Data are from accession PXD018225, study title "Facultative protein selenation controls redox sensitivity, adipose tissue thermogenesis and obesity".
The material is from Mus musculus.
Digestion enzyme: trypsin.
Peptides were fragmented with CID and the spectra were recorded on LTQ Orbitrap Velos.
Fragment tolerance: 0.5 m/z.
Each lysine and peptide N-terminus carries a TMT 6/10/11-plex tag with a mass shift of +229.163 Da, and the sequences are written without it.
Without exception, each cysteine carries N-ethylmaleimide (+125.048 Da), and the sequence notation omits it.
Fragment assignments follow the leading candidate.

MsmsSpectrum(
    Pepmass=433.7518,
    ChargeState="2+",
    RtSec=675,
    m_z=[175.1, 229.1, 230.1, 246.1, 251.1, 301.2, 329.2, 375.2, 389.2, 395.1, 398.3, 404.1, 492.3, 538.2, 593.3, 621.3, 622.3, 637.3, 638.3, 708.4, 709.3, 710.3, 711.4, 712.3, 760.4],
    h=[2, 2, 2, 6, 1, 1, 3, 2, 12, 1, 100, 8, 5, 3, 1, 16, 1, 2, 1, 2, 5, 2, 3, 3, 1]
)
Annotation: b2 or y4 at 398.3
Rank 1: APAPANP
Certainty: 0.85
Other possibilities: n/a
Mods: only the fixed ones | Theoretical neutral mass: 865.4861 Da | Precursor mass error: +3.4 ppm | Explained intensity: 53% | Cleavages seen: 0 of 6 | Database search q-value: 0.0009 | Protein match: Unconventional myosin-VIIb (Myo7b, Q99MZ6) | Location: 2107-2113 | Organism: Mus musculus | Stretches of unproven order: A1-P7